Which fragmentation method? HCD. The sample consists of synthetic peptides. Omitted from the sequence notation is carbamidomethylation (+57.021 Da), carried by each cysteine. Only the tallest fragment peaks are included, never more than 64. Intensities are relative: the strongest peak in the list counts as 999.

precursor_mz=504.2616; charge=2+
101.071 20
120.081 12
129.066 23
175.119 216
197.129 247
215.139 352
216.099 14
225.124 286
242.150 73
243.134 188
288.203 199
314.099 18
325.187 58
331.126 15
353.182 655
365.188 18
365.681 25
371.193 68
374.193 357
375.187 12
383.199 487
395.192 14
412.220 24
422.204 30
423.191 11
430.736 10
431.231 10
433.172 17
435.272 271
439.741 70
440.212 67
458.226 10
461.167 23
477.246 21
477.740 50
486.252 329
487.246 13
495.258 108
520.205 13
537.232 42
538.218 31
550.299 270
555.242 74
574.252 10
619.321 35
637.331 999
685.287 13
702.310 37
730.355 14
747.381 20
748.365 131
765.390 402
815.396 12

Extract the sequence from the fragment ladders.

For precursor m/z 504.2616 and charge 2+: neutral mass 1006.509 Da.

For the y series, read from the C-terminus and start from water plus a proton (19.018):
y1 175.119: +156.101 = R
y2 288.203: +113.084 = L/I
y3 435.272: +147.069 = F
y4 550.299: +115.027 = D
y5 637.331: +87.032 = S
y6 765.390: +128.059 = Q
What remains between the final y ion and the whole peptide (MH+)? 242.13 = perhaps E + L/I, or K + N (order unknown)

Beginning at a proton (1.007), read the b ions from the N-terminus:
b2 243.134: +242.127 = perhaps E + L/I, or K + N (order unknown)
b3 371.193: +128.059 = Q
b4 458.226: +87.033 = S

These singly charged ions give only part of the sequence: [gap 242.127]QSDFLR. Each L may be isoleucine.

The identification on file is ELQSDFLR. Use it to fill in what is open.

EL accounts for the 242.127 gap (calc. 242.127).
Calculated mass 1006.508 Da; observed 1006.509 Da.

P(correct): 99%
Peak assignments:
101.071 → immonium Q
120.081 → immonium F
175.119 → y(1)
215.139 → a(2)
216.099 → QS internal
225.124 → b(2)-H2O
242.150 → LQ internal
243.134 → b(2)
288.203 → y(2)
331.126 → QSD internal
353.182 → b(3)-H2O
371.193 → b(3)
374.193 → y(6)-H2O²⁺
383.199 → y(6)²⁺
430.736 → y(7)-H2O²⁺
431.231 → y(7)-NH3²⁺
435.272 → y(3)
439.741 → y(7)²⁺
440.212 → b(4)-H2O
458.226 → b(4)
495.258 → parent-H2O²⁺
550.299 → y(4)
555.242 → b(5)-H2O
619.321 → y(5)-H2O
637.331 → y(5)
702.310 → b(6)-H2O
747.381 → y(6)-H2O
748.365 → y(6)-NH3
765.390 → y(6)
815.396 → b(7)-H2O